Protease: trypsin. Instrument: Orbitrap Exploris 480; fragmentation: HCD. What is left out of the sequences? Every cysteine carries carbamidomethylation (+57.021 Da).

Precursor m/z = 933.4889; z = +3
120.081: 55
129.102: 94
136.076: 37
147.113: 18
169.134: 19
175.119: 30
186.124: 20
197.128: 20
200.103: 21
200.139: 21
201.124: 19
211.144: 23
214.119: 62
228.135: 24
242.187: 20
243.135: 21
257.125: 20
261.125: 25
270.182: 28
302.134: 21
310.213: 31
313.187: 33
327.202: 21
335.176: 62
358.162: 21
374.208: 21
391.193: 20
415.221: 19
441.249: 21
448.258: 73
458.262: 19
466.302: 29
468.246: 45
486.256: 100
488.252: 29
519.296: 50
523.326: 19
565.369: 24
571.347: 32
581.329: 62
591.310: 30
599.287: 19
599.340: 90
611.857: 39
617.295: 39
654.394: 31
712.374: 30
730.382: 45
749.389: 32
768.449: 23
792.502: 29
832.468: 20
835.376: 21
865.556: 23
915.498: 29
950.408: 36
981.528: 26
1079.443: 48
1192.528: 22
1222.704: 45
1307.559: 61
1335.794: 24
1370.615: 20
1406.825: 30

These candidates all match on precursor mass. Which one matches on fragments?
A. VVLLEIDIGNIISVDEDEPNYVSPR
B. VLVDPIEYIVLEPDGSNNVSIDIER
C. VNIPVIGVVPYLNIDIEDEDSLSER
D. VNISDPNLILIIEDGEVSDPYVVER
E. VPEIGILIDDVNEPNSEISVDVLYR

C fits best.

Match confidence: 99%
Matched peaks:
214.119: b(2)+
1307.559: y(11)+
1079.443: y(9)+
136.076: imm. Y
950.408: y(8)+
310.213: internal IPV
591.310: y(5)+
175.119: y(1)+
792.502: b(8)+
488.252: internal PYLN
466.302: internal PVIGV
270.182: internal VIG
565.369: internal PVIGVV
1192.528: y(10)+
374.208: internal PYL
327.202: b(3)+
358.162: internal DIE
835.376: y(7)+
391.193: y(3)+
186.124: a(2)+
523.326: b(5)+